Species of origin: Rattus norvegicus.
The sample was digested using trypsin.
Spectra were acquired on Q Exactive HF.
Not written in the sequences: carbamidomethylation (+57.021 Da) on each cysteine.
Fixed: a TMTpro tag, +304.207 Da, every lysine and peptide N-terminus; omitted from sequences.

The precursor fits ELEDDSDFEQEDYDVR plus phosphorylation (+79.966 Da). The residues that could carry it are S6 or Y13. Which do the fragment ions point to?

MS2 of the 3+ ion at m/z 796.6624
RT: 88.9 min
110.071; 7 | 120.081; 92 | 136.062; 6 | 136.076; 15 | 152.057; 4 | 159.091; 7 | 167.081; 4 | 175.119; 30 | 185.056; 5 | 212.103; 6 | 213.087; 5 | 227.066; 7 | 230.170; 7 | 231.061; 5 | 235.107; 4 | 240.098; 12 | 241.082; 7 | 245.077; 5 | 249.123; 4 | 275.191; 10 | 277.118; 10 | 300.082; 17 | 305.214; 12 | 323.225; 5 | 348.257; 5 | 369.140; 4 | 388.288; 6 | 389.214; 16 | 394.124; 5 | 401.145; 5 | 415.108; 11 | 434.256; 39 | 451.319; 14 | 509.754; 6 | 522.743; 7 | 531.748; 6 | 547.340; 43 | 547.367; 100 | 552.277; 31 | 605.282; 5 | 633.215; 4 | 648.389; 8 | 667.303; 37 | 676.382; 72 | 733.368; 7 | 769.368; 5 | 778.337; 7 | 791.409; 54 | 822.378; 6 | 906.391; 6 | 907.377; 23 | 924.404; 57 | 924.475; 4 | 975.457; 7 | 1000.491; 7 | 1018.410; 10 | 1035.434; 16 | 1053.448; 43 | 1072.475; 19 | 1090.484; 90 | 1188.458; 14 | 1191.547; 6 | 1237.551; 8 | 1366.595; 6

Localized to S6: ELEDDS[+79.9663]DFEQEDYDVR. S6 accounts for y5 at 667.303, y7 at 924.404 and y8 at 1053.448, which Y13 cannot do.

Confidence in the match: 0.99
Marked peaks: {"175.119": "y1", "389.214": "y3", "552.277": "y4", "667.303": "y5", "924.404": "y7", "1053.448": "y8", "434.256": "b1", "547.340": "b2", "676.382": "b3", "791.409": "b4", "1188.458": "b7", "778.337": "y6-18", "906.391": "y7-18", "907.377": "y7-17", "1035.434": "y8-18", "975.457": "b6-98", "1090.484": "b7-98", "1237.551": "b8-98", "1366.595": "b9-98", "648.389": "a3", "227.066": "int ED-18", "231.061": "int DD", "245.077": "int ED", "249.123": "int FE-28", "277.118": "int FE", "394.124": "int DYD", "120.081": "imm. F", "136.076": "imm. Y", "305.214": "tag ion"}